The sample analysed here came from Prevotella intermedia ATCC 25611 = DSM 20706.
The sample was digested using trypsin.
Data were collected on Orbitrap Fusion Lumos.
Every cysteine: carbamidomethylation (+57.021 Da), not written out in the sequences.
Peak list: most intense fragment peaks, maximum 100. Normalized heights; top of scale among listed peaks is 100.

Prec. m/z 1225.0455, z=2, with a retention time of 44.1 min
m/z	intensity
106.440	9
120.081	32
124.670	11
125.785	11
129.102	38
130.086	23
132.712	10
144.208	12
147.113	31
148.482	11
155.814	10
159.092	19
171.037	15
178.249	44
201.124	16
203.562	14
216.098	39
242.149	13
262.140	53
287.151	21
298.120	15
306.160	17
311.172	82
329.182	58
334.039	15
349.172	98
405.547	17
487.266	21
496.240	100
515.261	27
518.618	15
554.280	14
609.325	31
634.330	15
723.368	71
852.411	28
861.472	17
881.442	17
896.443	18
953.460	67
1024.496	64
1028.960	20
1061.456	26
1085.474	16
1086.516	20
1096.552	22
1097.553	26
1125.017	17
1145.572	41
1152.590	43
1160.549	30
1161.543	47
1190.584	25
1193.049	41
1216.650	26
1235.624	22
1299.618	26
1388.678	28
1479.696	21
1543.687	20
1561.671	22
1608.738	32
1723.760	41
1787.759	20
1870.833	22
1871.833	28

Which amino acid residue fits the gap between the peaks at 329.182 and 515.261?
The gap is 186.079, which matches tryptophan (W), residue mass 186.079.

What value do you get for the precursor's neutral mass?
2448.076 Da [(m/z − 1.00728) × 2].

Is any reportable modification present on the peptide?
Affirmative: oxidation on M10.

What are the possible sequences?
* LSQWFDEDEM[Oxidation]KATENLFSDK (0.99)

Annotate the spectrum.
120.08 [Imm-F], 129.10 [y1-H2O], 130.09 [y1-NH3], 147.11 [y1], 159.09 [Imm-W], 201.12 [b2], 216.10 [internal-SQ], 262.14 [y2], 311.17 [b3-H2O], 329.18 [b3], 349.17 [y3], 487.27 [a4], 496.24 [y4], 515.26 [b4], 609.33 [y5], 723.37 [y6], 852.41 [y7], 953.46 [y8], 1024.50 [y9], 1085.47 [b18-H2O^2], 1152.59 [y10], 1193.05 [parent-CH4SO^2], 1235.62 [y11-CH4SO], 1299.62 [y11], 1479.70 [y13-CH4SO], 1543.69 [y13], 1608.74 [y14-CH4SO], 1723.76 [y15-CH4SO], 1787.76 [y15], 1870.83 [y16-CH4SO], 1871.83 [y16-CH4SO+i]

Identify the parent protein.
DUF1232 domain-containing protein (CTI16_06310, A0A2A6ENG9), residues 110 to 129; the same sequence is also encoded elsewhere (other genes: 6).

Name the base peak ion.
At m/z 496.240: y4, corresponding to the last 4 residues (FSDK), charge 1+.

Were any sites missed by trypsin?
1 altogether: after K11.

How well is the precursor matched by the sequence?
The calculated m/z is 1225.0468, so the error is -1.1 ppm.